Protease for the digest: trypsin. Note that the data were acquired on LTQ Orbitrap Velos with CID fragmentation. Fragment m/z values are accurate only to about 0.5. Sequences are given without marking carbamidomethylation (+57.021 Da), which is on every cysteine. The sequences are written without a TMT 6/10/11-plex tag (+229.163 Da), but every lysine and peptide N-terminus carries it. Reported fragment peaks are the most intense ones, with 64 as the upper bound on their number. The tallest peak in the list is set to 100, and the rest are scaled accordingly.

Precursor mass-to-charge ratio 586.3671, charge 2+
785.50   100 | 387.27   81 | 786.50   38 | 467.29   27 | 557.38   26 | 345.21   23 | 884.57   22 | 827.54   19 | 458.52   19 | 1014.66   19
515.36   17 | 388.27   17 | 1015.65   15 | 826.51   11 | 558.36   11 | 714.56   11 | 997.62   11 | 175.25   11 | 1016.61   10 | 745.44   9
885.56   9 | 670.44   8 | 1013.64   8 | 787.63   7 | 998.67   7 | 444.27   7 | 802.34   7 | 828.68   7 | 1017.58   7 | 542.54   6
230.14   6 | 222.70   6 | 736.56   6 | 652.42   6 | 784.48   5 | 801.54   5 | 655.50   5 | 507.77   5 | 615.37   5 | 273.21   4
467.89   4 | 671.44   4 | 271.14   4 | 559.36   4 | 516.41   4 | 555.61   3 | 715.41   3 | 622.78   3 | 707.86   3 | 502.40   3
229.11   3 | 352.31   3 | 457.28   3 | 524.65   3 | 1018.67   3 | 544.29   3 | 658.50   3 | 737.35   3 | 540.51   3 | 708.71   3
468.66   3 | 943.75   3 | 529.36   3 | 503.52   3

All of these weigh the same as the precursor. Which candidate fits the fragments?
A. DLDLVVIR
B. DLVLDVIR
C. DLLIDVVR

Answer: B, DLVLDVIR. Matched b and y fragment ions: 9 for A, 13 for B and 6 for C.

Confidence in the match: 0.99
Ions assigned: 175.25 (y1), 387.27 (y3), 502.40 (y4), 615.37 (y5), 714.56 (y6), 827.54 (y7), 345.21 (b1), 557.38 (b3), 670.44 (b4), 785.50 (b5), 884.57 (b6), 997.62 (b7), 271.14 (y2-17), 652.42 (b4-18), 529.36 (a3), 388.27 (y3 13C), 558.36 (b3 13C), 671.44 (b4 13C), 715.41 (y6 13C), 786.50 (b5 13C), 828.68 (y7 13C), 885.56 (b6 13C), 998.67 (b7 13C)